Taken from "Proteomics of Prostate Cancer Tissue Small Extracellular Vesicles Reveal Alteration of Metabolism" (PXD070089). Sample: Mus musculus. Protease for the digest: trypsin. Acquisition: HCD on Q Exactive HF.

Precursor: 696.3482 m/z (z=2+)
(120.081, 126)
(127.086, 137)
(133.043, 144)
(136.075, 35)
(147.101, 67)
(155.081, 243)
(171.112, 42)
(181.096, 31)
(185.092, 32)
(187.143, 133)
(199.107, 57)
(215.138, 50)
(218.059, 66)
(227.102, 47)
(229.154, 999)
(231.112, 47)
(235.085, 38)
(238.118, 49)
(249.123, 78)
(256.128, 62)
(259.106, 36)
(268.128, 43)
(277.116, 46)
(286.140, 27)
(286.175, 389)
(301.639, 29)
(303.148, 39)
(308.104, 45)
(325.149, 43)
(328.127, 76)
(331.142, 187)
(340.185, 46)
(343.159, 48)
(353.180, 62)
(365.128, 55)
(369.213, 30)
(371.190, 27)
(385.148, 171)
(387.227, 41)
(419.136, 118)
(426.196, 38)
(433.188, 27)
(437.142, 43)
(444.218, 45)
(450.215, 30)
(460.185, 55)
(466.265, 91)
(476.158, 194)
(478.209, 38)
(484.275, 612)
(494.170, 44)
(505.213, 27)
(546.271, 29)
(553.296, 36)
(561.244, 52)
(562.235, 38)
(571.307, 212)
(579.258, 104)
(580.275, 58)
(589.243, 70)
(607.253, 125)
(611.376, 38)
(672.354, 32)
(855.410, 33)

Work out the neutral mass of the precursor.
1390.682 Da. Working: subtract the proton mass 1.00728 from the m/z, then multiply by 2.

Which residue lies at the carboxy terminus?
Leucine or isoleucine (L/I).

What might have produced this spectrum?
{"EFC[Carbamidomethyl]GLITSPTGPL": "confident, 99%"}

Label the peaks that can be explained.
y(2) (229.154), y(3) (286.175), y(5) (484.275), y(6) (571.307), y(7) (672.354), b(2) (277.116), b(4) (494.170), b(5) (607.253), y(4)-H2O (369.213), y(5)-H2O (466.265), y(6)-H2O (553.296), b(2)-H2O (259.106), b(3)-H2O (419.136), b(4)-H2O (476.158), b(5)-H2O (589.243), a(2) (249.123), a(5) (579.258), internal GP-CO (127.086), internal GP (155.081), internal GL (171.112), internal PT-H2O (181.096), internal SP (185.092), internal IT-CO (187.143), internal PT (199.107), internal IT (215.138), internal C[Carbamidomethyl]G (218.059), internal PTG-H2O (238.118), internal PTG (256.128), internal TSP-H2O (268.128), internal TSP (286.140), internal FC[Carbamidomethyl] (308.104), internal C[Carbamidomethyl]GL (331.142), internal SPTG (343.159), internal PTGP (353.180), internal FC[Carbamidomethyl]G (365.128), internal FC[Carbamidomethyl]GL (478.209), immonium F (120.081), immonium C(cam) (133.043)

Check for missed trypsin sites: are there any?
No.